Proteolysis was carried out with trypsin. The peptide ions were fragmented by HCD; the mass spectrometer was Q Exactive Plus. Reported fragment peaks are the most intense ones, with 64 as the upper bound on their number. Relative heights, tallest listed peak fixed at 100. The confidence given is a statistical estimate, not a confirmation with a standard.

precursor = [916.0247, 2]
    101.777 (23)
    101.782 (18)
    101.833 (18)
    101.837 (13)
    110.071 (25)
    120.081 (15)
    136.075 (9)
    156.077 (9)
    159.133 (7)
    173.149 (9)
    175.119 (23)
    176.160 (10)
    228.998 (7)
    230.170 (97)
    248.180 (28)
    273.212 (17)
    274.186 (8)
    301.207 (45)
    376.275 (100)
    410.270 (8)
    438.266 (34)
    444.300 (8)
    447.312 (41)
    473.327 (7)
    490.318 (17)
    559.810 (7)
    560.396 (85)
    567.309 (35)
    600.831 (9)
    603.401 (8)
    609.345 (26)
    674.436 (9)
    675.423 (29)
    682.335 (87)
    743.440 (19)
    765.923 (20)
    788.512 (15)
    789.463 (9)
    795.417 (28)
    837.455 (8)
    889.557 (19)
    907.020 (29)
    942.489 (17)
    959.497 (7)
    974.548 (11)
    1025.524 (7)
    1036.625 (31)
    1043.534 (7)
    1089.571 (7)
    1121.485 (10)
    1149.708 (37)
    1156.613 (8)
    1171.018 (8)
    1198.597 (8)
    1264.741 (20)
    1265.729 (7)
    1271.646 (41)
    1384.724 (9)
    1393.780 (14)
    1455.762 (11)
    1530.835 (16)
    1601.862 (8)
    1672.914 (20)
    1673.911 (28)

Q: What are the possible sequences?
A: [+229.1629]-AHEDIFTLDLAK[+229.1629] 99%

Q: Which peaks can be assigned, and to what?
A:
110.07  Imm-H
120.08  Imm-F
230.17  whole tag
273.21  a(1)
301.21  b(1)
376.28  y(1)
410.27  a(2)
438.27  b(2)
447.31  y(2)
560.40  y(3)
567.31  b(3)
675.42  y(4)
682.34  b(4)
765.92  y(11)^2+
788.51  y(5)
795.42  b(5)
889.56  y(6)
907.02  prec-H2O^2+
942.49  b(6)
1025.52  b(7)-H2O
1036.63  y(7)
1043.53  b(7)
1149.71  y(8)
1156.61  b(8)
1264.74  y(9)
1271.65  b(9)
1384.72  b(10)
1393.78  y(10)
1455.76  b(11)
1530.84  y(11)

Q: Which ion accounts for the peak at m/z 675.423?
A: The peak at m/z 675.423 belongs to y(4), i.e. the last 4 residues (DLAK), charge 1+.

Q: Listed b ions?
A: b1, b2, b3, b4, b5, b6, b7, b8, b9, b10 and b11.

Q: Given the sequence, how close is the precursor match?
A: With a calculated m/z of 916.0219, the error comes to +3.0 ppm.